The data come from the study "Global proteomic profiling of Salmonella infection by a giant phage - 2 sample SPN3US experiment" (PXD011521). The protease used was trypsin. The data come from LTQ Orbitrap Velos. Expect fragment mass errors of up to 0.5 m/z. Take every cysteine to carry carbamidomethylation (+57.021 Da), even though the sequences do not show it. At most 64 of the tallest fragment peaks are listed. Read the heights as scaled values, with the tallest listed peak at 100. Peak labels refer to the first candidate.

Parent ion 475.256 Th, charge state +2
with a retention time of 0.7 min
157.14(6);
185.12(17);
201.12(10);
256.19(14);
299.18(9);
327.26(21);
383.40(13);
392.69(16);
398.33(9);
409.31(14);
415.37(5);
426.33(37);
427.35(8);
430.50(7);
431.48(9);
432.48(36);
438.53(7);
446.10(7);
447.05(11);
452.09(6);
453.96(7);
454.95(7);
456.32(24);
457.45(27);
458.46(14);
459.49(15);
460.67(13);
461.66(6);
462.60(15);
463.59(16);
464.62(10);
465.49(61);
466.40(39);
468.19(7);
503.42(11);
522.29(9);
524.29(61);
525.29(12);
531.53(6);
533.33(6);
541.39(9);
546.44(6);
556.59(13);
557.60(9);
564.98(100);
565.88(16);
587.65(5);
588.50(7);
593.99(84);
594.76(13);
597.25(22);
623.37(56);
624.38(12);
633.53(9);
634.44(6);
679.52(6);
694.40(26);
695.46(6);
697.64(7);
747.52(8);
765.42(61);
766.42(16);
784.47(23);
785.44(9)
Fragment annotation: 524.29 [y4], 765.42 [y7], 623.37 [y5], 426.33 [b5], 694.40 [y6], 784.47 [b8], 327.26 [b4], 185.12 [b2], 409.31 [y3], 256.19 [b3], 383.40 [y7++], 525.29 [y4 13C], 624.38 [y5 13C], 785.44 [b8 13C], 541.39 [b6], 398.33 [a5], 427.35 [b5 13C], 747.52 [y7-H2O], 695.46 [y6 13C], 157.14 [a2]
Possible peptides:
  LAAAVDSRF (prob. 99%)
Mods: none
Calculated mass: 948.5029 Da
Explained intensity: 37%
Bond coverage: 6 of 8
Observed mass: 948.497 Da
Order not shown by the fragments: L1-A2, S7-R8